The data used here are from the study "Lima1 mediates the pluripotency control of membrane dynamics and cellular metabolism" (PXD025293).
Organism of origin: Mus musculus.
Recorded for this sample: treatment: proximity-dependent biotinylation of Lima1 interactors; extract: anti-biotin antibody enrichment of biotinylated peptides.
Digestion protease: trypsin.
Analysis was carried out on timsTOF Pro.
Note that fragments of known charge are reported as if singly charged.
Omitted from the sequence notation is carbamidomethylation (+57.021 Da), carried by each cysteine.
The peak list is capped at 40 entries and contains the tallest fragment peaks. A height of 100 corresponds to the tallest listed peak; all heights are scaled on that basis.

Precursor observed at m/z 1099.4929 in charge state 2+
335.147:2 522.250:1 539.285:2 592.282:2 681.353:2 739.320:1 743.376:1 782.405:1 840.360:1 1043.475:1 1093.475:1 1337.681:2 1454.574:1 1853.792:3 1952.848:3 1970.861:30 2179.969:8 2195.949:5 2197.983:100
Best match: NLPIENTTDCLSTM[Oxidation]ASVCR
Estimated probability: 90%
Modifications: oxidation on M14 | Formula: C87H148N26O34S3 | Monoisotopic mass: 2196.9813 Da | Mass error: -4.6 ppm | Intensity explained: 85% | Bonds covered: 7 of 18 | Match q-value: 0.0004 | From protein: CYFIP-related Rac1 interactor B (Cyrib, Q921M7) | Observed mass: 2196.971 Da
Peak identities: 335.147 (y2), 592.282 (y5), 681.353 (b6), 739.320 (y6), 782.405 (b7), 840.360 (y7), 1952.848 (y17-H2O), 1970.861 (y17), 2197.983 (p)